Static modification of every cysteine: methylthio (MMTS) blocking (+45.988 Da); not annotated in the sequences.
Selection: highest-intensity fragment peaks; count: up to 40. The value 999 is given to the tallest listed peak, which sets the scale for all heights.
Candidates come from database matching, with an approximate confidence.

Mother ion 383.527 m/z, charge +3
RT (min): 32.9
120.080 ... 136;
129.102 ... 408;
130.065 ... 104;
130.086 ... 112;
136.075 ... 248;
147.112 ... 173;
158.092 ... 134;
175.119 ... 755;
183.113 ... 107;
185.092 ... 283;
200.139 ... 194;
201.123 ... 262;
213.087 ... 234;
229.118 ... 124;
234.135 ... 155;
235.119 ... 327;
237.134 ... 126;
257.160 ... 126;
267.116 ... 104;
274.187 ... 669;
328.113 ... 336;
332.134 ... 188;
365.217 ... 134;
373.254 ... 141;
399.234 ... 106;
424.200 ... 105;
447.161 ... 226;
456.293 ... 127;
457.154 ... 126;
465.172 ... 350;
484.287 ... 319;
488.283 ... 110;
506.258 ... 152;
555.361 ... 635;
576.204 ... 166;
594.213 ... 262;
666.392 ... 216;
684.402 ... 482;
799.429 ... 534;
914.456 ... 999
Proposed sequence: HPDDEVT[-18.0106]VVR (fairly confident)
Modifications: dehydration on T7; Chemical formula: C49H77N15O17; Calculated mass: 1147.5622 Da; Share of listed intensity explained: 76%; Bond coverage: 9 of 9; Organism: Marchantia polymorpha; Observed mass: 1147.559 Da
Interpreted peaks:
914.456 y8+
175.119 y1+
274.187 y2+
555.361 y5+
799.429 y7+
684.402 y6+
465.172 b4+
328.113 internal PDD
235.119 b2+
185.092 internal PD-CO
594.213 b5+
201.123 internal EV-CO
213.087 internal PD
447.161 b4-H2O+
666.392 y6-H2O+
332.134 b3-H2O+
576.204 b5-H2O+
506.258 y9++
373.254 y3+
158.092 y1-NH3+
456.293 y4+
457.154 internal PDDE
257.160 y2-NH3+
229.118 internal EV
183.113 internal VT[-18.0106]

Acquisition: The biological material was derived from Marchantia polymorpha. Digestion was done with trypsin. Data were collected with HCD fragmentation on Orbitrap Exploris 480.